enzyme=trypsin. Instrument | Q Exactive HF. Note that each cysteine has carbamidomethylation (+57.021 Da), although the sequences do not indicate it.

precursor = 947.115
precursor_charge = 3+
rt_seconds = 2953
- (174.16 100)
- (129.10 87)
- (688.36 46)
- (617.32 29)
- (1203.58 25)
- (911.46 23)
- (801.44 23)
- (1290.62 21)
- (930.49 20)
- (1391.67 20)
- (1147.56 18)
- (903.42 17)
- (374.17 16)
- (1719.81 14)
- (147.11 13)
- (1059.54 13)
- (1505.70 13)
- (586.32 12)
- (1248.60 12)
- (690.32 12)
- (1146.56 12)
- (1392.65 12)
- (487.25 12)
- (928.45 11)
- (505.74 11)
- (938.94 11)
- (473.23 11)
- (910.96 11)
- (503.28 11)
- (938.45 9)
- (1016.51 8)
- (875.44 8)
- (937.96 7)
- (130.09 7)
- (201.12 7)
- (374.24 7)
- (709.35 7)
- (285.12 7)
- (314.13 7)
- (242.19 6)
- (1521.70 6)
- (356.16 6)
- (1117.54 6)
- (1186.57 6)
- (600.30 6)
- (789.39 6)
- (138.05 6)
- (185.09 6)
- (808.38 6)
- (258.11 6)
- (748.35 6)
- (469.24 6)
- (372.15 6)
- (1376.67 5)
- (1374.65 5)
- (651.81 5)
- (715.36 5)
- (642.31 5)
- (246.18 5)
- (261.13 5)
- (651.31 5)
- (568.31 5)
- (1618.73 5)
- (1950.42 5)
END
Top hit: ISGSAAVEETTATTETSGSEELANEQVK - 0.99
Modifications: none; Formula: C115H191N31O52; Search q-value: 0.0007; Observed mass: 2838.323 Da; Order not shown by the fragments: I1-S2, G3-A6, E9-A12, T13-E15
Ion assignments: y1 147.11; y2 246.18; y3 374.24; y4 503.28; y5 617.32; y6 688.36; y7 801.44; y8 930.49; y9 1059.54; y10 1146.56; y11 1203.58; y12 1290.62; y13 1391.67; b2 201.12; b6 487.25; b7 586.32; b8 715.36; b12 1117.54; y1-H2O 129.10; y1-NH3 130.09; y5-NH3 600.30; y13-NH3 1374.65; y18-H2O 2+ 938.94; b6-H2O 469.24; b7-H2O 568.31; b17-H2O 1618.73; int EQ 258.11; int NEQ 372.15